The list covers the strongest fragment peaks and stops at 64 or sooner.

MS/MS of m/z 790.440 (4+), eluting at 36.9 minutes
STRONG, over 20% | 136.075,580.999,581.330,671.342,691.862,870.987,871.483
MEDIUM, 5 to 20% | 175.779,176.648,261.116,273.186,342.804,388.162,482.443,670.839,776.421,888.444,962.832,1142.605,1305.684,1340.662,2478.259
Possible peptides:
* VKLVNGMEVTAYIPGIGHNLQEHSIVLVK (uncertain, 60%)
Peak labels:
  870.99 y16^2
  581.00 y16^3
  871.48 b8
  1142.61 b11
  1305.68 b12
  136.08 Imm-Y
  581.33 y16^3 isotope

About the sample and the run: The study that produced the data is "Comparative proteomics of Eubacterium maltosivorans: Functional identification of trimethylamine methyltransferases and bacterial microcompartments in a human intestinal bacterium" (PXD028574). Species of origin: Eubacterium maltosivorans. Sample details: material: cells; medium: basal medium with 2.5 g/L peptone and 2.5 g/L yeast extract; treatment: carnitine; dose: 20 mM; time: late exponential phase. Digestion protease: trypsin. Mass spectrometer: Orbitrap Exploris 480. Fragmentation method: HCD.